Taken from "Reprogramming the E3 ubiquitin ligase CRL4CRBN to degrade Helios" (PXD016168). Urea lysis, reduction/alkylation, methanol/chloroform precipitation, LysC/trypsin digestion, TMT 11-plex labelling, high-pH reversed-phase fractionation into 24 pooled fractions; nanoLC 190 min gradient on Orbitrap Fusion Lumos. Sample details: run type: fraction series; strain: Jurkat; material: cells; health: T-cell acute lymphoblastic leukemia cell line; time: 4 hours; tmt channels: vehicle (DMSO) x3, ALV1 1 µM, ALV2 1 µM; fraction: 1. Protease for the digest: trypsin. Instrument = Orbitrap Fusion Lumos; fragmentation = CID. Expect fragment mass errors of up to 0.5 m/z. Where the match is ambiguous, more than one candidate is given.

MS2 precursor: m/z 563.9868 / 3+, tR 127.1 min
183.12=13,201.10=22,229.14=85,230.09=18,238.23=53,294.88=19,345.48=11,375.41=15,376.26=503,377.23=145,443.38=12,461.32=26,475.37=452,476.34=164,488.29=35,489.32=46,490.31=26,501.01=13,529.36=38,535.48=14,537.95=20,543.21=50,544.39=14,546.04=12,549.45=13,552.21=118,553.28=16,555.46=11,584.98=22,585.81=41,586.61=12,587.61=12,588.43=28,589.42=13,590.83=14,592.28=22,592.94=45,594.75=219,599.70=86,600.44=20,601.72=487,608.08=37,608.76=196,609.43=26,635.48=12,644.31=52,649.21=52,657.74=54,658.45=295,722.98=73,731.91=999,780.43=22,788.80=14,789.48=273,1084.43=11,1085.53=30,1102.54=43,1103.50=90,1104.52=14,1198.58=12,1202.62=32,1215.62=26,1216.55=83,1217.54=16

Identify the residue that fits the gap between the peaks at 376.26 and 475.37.
Delta = 99.11; match: valine (V) (residue mass 99.07).

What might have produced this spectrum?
{"IDFLPHYDTLVK(tmt)": "99%"}

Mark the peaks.
731.91: y10++, 376.26: y1+, 601.72: y8++, 475.37: y2+, 608.76: b10++, 476.34: y2+ isotope, 377.23: y1+ isotope, 552.21: b9++, 599.70: b10-H2O++ or b10-NH3++, 229.14: b2+, 238.23: y2++, 489.32: b4+, 1102.54: b9+, 588.43: y3+, 461.32: a4+, 1215.62: b10+, 201.10: a2+, 589.42: y3+ isotope

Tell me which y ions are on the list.
y1, y2, y3, y8 and y10.

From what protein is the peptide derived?
Structural maintenance of chromosomes flexible hinge domain-containing protein 1 (SMCHD1, A6NHR9), residues 115 to 126.

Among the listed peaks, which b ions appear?
b2, b4, b9 and b10.